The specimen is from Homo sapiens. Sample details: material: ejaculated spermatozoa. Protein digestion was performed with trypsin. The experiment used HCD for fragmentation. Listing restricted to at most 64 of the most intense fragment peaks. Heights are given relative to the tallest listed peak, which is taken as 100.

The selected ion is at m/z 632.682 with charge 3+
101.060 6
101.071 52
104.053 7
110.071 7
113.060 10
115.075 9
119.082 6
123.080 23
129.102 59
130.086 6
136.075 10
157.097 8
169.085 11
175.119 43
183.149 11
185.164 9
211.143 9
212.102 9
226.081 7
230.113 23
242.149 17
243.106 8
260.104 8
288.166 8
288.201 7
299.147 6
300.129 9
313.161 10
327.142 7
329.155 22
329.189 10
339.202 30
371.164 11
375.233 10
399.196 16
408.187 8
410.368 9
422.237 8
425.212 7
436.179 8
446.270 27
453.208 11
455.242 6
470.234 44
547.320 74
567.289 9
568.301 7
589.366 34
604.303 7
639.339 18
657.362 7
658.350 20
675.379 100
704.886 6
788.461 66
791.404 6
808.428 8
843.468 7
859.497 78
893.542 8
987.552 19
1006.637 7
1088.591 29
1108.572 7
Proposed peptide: VGNQAPLQTQALQTASLR
ID confidence: firm
Molecular formula: C80H138N26O27
Calculated mass: 1895.0225 Da
Matched intensity: 74%
Bonds covered: 14 of 17
Protein: Actin-like protein 7A (ACTL7A, Q9Y615)
Location: 17-34
Protein's organism: Homo sapiens
Explained peaks:
ion	m/z
imm Q	101.071
a2	129.102
b2	157.097
y1	175.119
internal PL-CO	183.149
internal PL	211.143
internal QT-H2O	212.102
internal QT	230.113
internal LQ	242.149
internal NQ	243.106
y2	288.201
internal GNQ	300.129
y6-H2O 2+	329.189
internal PLQ	339.202
internal GNQA	371.164
y3	375.233
b4	399.196
y4	446.270
b5-NH3	453.208
b5	470.234
y5	547.320
b6	567.289
internal PLQTQA	639.339
y6-H2O	657.362
y6-NH3	658.350
y6	675.379
y7	788.461
b8-NH3	791.404
b8	808.428
y8	859.497
y9	987.552
y10	1088.591
b11	1108.572